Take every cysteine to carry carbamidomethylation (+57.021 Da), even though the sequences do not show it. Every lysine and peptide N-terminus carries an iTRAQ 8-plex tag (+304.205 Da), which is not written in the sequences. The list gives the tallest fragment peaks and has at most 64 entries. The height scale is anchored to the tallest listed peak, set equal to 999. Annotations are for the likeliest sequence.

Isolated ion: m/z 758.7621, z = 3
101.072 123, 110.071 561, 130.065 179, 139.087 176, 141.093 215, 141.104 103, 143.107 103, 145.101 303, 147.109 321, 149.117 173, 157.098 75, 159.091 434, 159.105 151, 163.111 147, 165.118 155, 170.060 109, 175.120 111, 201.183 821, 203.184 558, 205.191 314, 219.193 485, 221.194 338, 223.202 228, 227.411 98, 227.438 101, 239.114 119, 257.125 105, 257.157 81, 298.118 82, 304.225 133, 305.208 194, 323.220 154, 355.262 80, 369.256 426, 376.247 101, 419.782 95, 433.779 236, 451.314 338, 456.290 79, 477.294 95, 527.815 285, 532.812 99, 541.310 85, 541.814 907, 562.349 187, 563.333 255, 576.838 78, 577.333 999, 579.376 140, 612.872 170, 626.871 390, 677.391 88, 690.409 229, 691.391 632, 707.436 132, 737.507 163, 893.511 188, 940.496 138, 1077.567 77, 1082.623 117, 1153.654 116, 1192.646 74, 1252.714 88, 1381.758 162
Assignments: 451.314 = y1+ +K, 579.376 = y2+ +Q, 707.436 = y3+ +Q, 893.511 = y4+ +W, 1192.646 = y7+ +AVE, 737.507 = b1+ +K, 369.256 = b1++, 433.779 = b2++ +E, 477.294 = b3++ +S, 1082.623 = b4+ +E, 541.814 = b4++, 1153.654 = b5+ +A, 577.333 = b5++, 1252.714 = b6+ +V, 626.871 = b6++, 1381.758 = b7+ +E, 691.391 = b7++, 562.349 = y2-NH3+, 690.409 = y3-NH3+, 532.812 = b4-H2O++, 101.072 = Imm-Q, 159.091 = Imm-W, 305.208 = intact tag
Plausible peptides: {"KESEAVEWQQK": "99%"}
Mods: only the fixed ones
Formula: C80[13C]21H164N25[15N]3O30
Calculated mass: 2273.2784 Da
Matched intensity: 45%
Backbone bonds with an ion: 10 of 10
Protein's organism: Capra hircus

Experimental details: The sample was obtained from Capra hircus. Protease used: trypsin. Acquisition was done on Q Exactive HF.